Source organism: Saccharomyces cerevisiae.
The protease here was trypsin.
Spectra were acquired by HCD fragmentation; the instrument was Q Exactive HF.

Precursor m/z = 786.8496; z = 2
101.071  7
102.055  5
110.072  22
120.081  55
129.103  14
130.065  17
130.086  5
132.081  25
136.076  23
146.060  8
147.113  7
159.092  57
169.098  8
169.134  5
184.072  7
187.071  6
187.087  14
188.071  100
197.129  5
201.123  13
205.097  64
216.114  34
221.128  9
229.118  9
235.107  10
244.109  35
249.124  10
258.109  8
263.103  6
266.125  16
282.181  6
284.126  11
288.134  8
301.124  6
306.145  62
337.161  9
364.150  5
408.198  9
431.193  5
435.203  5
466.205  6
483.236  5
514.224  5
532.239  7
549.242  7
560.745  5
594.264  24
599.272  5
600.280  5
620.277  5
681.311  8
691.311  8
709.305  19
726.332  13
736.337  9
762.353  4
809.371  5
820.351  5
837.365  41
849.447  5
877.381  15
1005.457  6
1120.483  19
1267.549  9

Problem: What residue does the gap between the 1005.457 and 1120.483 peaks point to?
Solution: Difference 115.026, in line with aspartate (D) (residue mass 115.027).

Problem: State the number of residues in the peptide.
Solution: It contains 14 residues.

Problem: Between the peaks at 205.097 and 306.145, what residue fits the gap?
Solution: Spacing 101.048 -> threonine (T), residue mass 101.048.

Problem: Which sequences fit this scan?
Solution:
#1 GWGEAAHQPADFTW [99%]

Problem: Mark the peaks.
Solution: 101.071 (immonium Q) | 102.055 (immonium E) | 110.072 (immonium H) | 120.081 (immonium F) | 159.092 (immonium W) | 169.098 (internal-PA) | 187.071 (internal-GE) | 187.087 (y1-H2O) | 205.097 (y1) | 216.114 (a2) | 221.128 (internal-FT-CO) | 235.107 (internal-DF-CO) | 244.109 (b2) | 249.124 (internal-FT) | 258.109 (internal-GEA) | 263.103 (internal-DF) | 266.125 (internal-HQ) | 284.126 (internal-PAD) | 288.134 (y2-H2O) | 306.145 (y2) | 337.161 (internal-AHQ) | 364.150 (internal-DFT) | 408.198 (internal-AAHQ) | 431.193 (internal-PADF) | 435.203 (y3-H2O) | 532.239 (internal-PADFT) | 560.745 (b11(2+)) | 681.311 (a7) | 709.305 (b7) | 736.337 (y6) | 809.371 (a8) | 837.365 (b8) | 1005.457 (b10) | 1120.483 (b11) | 1267.549 (b12)